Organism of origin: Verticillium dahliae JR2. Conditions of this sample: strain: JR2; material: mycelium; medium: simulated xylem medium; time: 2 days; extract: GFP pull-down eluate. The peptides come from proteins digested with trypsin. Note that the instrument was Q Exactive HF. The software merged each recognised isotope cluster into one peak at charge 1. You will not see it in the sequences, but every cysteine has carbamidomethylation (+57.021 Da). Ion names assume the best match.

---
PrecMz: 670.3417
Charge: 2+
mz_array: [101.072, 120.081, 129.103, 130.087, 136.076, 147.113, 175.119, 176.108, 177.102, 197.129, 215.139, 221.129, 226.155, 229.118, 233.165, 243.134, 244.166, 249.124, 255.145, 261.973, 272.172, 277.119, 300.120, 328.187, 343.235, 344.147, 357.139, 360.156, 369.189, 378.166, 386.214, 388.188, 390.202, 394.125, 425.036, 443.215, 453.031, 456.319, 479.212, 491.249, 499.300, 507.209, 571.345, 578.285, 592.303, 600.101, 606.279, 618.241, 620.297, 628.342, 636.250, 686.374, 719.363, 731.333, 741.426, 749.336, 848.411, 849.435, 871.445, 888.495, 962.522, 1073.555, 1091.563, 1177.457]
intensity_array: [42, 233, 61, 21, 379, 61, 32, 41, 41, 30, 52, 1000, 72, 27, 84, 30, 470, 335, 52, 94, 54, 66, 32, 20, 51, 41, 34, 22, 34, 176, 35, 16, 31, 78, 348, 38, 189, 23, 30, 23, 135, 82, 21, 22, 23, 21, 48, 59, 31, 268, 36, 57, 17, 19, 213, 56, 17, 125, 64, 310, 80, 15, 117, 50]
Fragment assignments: y1 +K at 147.113; y2 +P at 244.166; y3 +V at 343.235; y4 +L at 456.319; y5 +D at 571.345; y6 +D at 686.374; y7 +Y at 849.435; y8 +L at 962.522; y9 +E at 1091.563; b2 +TF at 249.124; b3 +E at 378.166; b4 +L at 491.249; y1-H2O at 129.103; y1-NH3 at 130.087; y2-H2O at 226.155; y9-H2O at 1073.555; b3-H2O at 360.156; a2 at 221.129; int VP at 197.129; int EL-CO at 215.139; int DL at 229.118; int EL at 243.134; int FE at 277.119; int DLV at 328.187; int DDL at 344.147; int FEL at 390.202; int YDD at 394.125; int DDLV at 443.215; int LYDD at 507.209; imm. F at 120.081; imm. Y at 136.076
First choice: TFELYDDLVPK
P(correct): 99%
Modifications: none | Formula: C63H94N12O20 | Precursor mass error: -1.4 ppm | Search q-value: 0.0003 | Cleavage: one end was not made by the enzyme